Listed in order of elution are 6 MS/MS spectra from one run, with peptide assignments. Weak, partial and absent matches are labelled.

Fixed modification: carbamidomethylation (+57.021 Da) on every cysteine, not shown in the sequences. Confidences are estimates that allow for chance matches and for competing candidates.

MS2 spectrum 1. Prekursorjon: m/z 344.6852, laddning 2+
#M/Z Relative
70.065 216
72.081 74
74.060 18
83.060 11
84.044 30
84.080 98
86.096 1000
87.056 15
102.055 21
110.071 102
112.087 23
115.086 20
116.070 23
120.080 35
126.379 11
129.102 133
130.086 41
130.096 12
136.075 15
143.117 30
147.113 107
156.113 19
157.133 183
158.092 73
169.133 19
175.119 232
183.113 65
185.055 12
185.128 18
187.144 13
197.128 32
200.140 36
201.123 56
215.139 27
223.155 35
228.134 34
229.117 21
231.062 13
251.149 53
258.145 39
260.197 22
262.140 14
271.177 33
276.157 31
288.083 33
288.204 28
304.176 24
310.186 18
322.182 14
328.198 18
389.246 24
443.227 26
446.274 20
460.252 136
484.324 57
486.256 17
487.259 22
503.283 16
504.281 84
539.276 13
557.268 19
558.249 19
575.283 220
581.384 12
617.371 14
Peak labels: none
Call: not identified
Neutral mass: 687.356 Da

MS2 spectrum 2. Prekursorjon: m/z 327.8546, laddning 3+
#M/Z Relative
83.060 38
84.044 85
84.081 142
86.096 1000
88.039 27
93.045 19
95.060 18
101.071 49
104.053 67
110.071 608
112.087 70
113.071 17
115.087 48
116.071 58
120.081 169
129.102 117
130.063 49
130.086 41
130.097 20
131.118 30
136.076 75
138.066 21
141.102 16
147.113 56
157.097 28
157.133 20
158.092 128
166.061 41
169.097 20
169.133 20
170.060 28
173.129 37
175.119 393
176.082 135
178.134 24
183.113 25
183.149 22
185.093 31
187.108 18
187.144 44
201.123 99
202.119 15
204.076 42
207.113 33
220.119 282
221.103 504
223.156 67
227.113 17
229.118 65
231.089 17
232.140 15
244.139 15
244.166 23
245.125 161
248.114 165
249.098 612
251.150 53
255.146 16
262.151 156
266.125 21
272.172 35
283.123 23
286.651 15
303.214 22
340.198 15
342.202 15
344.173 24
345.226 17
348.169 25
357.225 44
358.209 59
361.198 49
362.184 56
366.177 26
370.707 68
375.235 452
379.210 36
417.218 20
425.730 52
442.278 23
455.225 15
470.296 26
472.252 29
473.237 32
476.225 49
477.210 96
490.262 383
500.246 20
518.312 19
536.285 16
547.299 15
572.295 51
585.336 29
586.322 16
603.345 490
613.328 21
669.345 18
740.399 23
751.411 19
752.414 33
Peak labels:
175.119  y1
262.151  y2
375.235  y3
490.262  y4
603.345  y5
740.399  y6
370.707  y6^2
379.210  b3
158.092  y1-17
244.139  y2-18
245.125  y2-17
357.225  y3-18
358.209  y3-17
472.252  y4-18
473.237  y4-17
585.336  y5-18
586.322  y5-17
425.730  y7-18^2
361.198  b3-18
362.184  b3-17
173.129  LS-28 internal
183.113  LS-18 internal
201.123  LS internal
223.156  HL-28 internal
229.118  LD internal
251.150  HL internal
266.125  QH internal
342.202  LDL internal
366.177  HLD internal
84.044  imm. Q-17
86.096  imm. L/I
88.039  imm. D
101.071  imm. Q
110.071  imm. H
112.087  imm. R-17
Call: LQHLDLSR (prob. 99%)
Modifications: none; Formula: C42H72N14O13; Monoisotopic mass: 980.5403 Da; Bonds covered: 6 of 7; Protein match: Tyrosine kinase-like (TKL) protein (TGME49_301270, A0A125YK18); Residues: 523-530; Neutral mass: 980.542 Da; Order taken from the database: L1-Q2

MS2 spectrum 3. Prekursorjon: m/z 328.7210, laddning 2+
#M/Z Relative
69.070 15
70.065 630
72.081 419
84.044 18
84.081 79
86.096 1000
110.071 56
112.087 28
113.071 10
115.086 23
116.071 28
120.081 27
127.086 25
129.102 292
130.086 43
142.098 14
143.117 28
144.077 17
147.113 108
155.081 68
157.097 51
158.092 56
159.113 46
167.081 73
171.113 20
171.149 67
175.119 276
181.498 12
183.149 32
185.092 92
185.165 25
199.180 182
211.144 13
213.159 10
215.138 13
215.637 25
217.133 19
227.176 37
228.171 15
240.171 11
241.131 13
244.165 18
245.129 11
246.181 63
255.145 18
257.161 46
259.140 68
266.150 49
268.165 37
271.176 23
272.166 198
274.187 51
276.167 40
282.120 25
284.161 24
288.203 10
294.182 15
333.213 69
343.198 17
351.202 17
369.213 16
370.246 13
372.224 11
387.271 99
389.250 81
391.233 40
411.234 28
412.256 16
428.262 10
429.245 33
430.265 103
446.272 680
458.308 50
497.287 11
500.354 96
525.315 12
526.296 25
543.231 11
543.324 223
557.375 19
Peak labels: none
Call: unassigned
Neutral mass: 655.427 Da

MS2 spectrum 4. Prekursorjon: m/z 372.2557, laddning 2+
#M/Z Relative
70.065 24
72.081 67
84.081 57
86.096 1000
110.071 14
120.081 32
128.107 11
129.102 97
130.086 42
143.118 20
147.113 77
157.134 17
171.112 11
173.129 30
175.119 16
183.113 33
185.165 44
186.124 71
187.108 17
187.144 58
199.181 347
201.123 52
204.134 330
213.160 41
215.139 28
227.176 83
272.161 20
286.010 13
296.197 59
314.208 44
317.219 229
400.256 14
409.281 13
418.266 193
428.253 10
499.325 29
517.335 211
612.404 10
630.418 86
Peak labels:
147.113  y1
204.134  y2
317.219  y3
418.266  y4
517.335  y5
630.418  y6
227.176  b2
129.102  y1-18
130.086  y1-17
186.124  y2-18
187.108  y2-17
400.256  y4-18
201.123  y4-17^2
499.325  y5-18
612.404  y6-18
409.281  b4-18
199.181  a2
143.118  LG-28 internal
171.112  LG internal
185.165  LV-28 internal
187.144  TL-28 internal
213.160  LV internal
215.139  TL internal
272.161  TLG internal
296.197  LVT-18 internal
314.208  LVT internal
72.081  imm. V
84.081  imm. K-17
86.096  imm. L/I
Call: LLVTLGK (prob. 98%)
Modifications: none; Formula: C35H66N8O9; Monoisotopic mass: 742.4953 Da; Bonds covered: 6 of 6; Neutral mass: 742.497 Da; Order taken from the database: none

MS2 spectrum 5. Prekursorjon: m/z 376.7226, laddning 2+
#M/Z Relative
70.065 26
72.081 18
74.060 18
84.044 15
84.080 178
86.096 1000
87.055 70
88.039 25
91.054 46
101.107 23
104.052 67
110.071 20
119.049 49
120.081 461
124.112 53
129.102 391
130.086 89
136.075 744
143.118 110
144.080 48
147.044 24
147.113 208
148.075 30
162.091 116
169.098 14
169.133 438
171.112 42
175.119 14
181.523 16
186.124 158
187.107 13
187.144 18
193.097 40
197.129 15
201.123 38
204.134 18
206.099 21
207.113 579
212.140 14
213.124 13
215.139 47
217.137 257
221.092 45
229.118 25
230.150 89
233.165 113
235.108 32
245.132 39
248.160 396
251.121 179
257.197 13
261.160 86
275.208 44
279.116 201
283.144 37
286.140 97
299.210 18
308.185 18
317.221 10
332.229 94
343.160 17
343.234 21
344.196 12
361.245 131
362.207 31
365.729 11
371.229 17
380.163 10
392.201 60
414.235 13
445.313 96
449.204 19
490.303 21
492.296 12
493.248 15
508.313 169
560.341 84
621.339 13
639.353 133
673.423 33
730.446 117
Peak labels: none
Call: unidentified
Neutral mass: 751.431 Da
Some peaks fit a peptide that may have been co-isolated: SFYGLDLGKK [z=3] - y1 147.113, b2 235.108, y2 275.208, y3 332.229, y4 445.313, y5 560.341, y6 673.423, y7 730.446

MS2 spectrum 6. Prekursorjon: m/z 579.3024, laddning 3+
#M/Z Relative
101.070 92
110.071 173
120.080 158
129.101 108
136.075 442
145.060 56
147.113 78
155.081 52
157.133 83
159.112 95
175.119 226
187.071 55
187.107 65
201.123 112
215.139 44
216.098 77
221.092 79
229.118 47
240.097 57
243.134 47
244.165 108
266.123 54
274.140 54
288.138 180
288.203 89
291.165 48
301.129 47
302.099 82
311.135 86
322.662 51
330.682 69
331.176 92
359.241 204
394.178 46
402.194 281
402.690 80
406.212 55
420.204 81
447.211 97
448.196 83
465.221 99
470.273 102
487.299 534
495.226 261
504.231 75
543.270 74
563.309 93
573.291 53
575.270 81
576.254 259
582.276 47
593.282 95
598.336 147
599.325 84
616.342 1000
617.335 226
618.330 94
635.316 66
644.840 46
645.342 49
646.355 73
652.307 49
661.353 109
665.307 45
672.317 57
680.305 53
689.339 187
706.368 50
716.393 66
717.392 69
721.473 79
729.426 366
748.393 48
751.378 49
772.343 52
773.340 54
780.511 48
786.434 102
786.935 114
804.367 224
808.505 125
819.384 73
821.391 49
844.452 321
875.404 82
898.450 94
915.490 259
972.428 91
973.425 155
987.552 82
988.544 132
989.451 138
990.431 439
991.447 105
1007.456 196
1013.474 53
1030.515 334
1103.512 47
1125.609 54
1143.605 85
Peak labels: none
Call: no reliable match
Neutral mass: 1734.885 Da
Some peaks fit a peptide that may have been co-isolated: QAQHQIDADIEQALR [z=3] - y1 175.119, y2 288.203, y3 359.241, b4 465.221, y4 487.299, b5 593.282, y5 616.342, b6 706.368, y6 729.426, b7 821.391, y7 844.452, y8 915.490, b9 1007.456, y9 1030.515, y10 1143.605

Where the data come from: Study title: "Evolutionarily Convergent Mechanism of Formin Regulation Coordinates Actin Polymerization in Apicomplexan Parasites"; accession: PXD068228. Species sampled: Toxoplasma gondii ME49. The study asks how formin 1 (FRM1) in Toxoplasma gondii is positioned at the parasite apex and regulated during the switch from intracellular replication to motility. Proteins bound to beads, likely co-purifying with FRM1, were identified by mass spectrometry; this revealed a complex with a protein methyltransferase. Sample details: strain: ME49; extract: in-gel tryptic digest. Proteins were proteolysed with trypsin. Spectra from Orbitrap Eclipse.